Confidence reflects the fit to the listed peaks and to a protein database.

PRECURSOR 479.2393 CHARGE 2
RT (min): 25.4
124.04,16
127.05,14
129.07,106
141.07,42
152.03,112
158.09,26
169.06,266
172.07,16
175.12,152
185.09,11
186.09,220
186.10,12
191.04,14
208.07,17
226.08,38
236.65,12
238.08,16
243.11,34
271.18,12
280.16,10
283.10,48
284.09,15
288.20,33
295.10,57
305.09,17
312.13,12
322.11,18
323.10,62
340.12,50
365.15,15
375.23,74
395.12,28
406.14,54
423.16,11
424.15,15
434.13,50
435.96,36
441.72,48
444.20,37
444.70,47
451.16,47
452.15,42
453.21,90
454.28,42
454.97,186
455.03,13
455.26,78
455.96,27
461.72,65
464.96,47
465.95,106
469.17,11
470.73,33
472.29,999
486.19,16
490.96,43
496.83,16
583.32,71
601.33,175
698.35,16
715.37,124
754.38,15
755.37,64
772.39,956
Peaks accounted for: y1 at 175.12, y2 at 288.20, y3 at 375.23, y4 at 472.29, y4^2 at 236.65, y5 at 601.33, y6 at 715.37, y7 at 772.39, b2 at 186.09, b3 at 243.11, b5 at 486.19, y2-NH3 at 271.18, y4-H2O at 454.28, y4-NH3 at 455.26, y5-H2O at 583.32, y6-NH3 at 698.35, y7-H2O at 754.38, y7-NH3 at 755.37, y8-H2O^2 at 441.72, b2-NH3 at 169.06, b3-NH3 at 226.08, b4-NH3 at 340.12, a2 at 158.09, internal-GN at 172.07, internal-PS at 185.09
First choice: GQGNEPSIR
ID confidence: firm
Could also be: none
Chemical formula: C38H64N14O15
Theoretical neutral mass: 956.4676 Da
Precursor mass error: -3.7 ppm
Bond coverage: 7 of 8
Protein match: Alpha/beta-tubulin-N-acetyltransferase 9 (NAT9, Q9BTE0)
Location: 146-154
Species: Homo sapiens
Precursor neutral mass: 956.464 Da
Order taken from the database: G1-Q2

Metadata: This one is from Homo sapiens. MS2 fragmentation method: HCD.